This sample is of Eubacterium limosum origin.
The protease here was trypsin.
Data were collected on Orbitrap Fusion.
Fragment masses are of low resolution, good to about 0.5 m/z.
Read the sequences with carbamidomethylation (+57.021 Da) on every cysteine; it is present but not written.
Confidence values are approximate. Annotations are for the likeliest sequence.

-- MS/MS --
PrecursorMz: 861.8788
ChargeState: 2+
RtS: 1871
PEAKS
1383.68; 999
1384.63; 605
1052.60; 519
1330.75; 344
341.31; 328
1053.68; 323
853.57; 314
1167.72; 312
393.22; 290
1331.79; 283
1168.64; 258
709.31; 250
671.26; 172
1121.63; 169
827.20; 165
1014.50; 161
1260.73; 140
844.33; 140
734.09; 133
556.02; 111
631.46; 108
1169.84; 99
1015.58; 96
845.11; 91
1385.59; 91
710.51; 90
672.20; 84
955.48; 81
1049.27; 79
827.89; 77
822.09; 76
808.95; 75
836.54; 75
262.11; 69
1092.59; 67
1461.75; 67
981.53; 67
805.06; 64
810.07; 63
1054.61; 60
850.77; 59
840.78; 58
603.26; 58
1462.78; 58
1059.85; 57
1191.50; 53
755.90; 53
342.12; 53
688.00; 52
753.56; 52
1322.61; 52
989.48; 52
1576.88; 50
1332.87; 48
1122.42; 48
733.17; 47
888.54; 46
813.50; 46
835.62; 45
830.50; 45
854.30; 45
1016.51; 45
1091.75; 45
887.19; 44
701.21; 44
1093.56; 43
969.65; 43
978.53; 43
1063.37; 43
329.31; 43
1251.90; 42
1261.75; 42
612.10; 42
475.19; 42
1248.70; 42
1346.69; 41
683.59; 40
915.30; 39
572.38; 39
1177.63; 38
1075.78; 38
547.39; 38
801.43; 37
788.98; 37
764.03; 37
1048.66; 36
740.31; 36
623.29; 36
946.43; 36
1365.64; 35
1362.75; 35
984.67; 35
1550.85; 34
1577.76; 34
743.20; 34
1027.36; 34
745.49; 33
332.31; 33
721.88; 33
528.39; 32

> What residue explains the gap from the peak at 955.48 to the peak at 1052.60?
That is a gap of 97.12, so it matches proline (P) (residue mass 97.05).

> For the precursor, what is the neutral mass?
The value is 1721.743 Da, the product of (m/z − 1.00728) and 2.

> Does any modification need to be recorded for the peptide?
Yes. Modification(s): oxidation on M1.

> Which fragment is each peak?
262.11 is b(2), 393.22 is b(3), 671.26 is b(5), 672.20 is b(5) M+1, 709.31 is y(6), 740.31 is a(6), 955.48 is y(8), 1014.50 is b(8), 1015.58 is b(8) M+1, 1052.60 is y(9), 1053.68 is y(9) M+1, 1167.72 is y(10), 1168.64 is y(10) M+1, 1177.63 is b(9), 1330.75 is y(11), 1331.79 is y(11) M+1, 1461.75 is y(12), 1462.78 is y(12) M+1

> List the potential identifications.
M(ox)NMYDPFVYEQAAK (confidence 0.98)

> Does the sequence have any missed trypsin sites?
Zero missed sites.

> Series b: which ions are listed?
b2, b3, b5, b8 and b9.